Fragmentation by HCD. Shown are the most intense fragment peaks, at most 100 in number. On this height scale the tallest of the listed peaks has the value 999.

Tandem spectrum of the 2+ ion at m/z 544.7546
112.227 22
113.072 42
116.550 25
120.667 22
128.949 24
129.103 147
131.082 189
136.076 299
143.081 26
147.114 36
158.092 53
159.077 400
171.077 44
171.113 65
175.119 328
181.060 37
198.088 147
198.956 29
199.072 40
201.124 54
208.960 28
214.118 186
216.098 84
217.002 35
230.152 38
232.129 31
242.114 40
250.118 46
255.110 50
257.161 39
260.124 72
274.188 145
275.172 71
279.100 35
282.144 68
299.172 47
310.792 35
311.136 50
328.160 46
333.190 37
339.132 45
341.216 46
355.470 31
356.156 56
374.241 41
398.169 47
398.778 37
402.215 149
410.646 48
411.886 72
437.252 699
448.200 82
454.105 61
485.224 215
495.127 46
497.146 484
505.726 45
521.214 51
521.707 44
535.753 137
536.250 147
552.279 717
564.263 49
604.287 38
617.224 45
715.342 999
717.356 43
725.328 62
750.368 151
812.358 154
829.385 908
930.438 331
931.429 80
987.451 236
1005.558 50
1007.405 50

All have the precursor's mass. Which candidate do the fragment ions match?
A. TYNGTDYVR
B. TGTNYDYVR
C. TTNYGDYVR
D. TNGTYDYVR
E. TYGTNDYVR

Answer: B, TGTNYDYVR. Matched b and y ions by option: 5 for A, 10 for B, 5 for C, 7 for D and 5 for E.

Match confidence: 0.99
Explained peaks:
y1 175.119
y2 274.188
y3 437.252
y4 552.279
y5 715.342
y6 829.385
y7 930.438
y8 987.451
b2 159.077
b3 260.124
y1-NH3 158.092
y2-NH3 257.161
y6-NH3 812.358
y8-H2O^2 485.224
b3-H2O 242.114
b4-H2O 356.156
a2 131.082
a3 232.129
prec-H2O^2 535.753
internal TN-H2O 198.088
internal TN 216.098
internal YD 279.100
immonium Y 136.076
prec-H2O^2+i 536.250